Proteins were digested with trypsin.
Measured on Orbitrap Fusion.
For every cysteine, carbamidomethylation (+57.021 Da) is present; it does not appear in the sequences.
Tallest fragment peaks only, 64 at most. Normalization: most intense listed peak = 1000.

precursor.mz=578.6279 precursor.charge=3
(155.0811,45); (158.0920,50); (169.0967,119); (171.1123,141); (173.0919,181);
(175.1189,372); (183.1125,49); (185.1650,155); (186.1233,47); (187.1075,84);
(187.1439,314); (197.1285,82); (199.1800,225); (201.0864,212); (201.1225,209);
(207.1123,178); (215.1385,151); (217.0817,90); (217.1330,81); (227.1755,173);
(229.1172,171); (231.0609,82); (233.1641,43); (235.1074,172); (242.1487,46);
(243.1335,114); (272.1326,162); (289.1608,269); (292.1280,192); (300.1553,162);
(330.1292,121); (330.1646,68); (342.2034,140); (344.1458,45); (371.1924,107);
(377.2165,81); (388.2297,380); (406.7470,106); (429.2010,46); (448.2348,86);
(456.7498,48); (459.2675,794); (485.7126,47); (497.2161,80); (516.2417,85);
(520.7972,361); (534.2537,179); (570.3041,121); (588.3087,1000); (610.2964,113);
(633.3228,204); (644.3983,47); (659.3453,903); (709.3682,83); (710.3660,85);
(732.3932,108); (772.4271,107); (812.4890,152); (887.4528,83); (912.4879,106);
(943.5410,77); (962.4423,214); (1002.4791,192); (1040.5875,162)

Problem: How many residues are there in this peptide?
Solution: Length: 16 residues.

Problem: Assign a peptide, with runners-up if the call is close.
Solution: YAGLEVVDDLAEAVNR
Posterior probability: 0.99

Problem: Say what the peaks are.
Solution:
  158.0920 y(1)-NH3+
  171.1123 internal-GL
  173.0919 internal-AE-CO
  175.1189 y(1)+
  201.0864 internal-AE
  201.1225 internal-EV-CO
  207.1123 a(2)+
  215.1385 internal-LE-CO
  229.1172 internal-EV
  231.0609 internal-DD
  235.1074 b(2)+
  242.1487 internal-AGL
  243.1335 internal-LE
  272.1326 y(2)-NH3+
  289.1608 y(2)+
  292.1280 b(3)+
  300.1553 internal-GLE
  330.1292 internal-VDD
  342.2034 internal-LEV
  344.1458 internal-DDL
  371.1924 internal-AGLE
  388.2297 y(3)+
  459.2675 y(4)+
  516.2417 b(5)-H2O+
  534.2537 b(5)+
  570.3041 y(5)-H2O+
  588.3087 y(5)+
  633.3228 b(6)+
  659.3453 y(6)+
  732.3932 b(7)+
  772.4271 y(7)+
  887.4528 y(8)+
  962.4423 b(9)+
  1002.4791 y(9)+

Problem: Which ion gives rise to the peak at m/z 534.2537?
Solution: Ion b(5)+ is the peak at m/z 534.2537: the first 5 residues (YAGLE), charge 1+.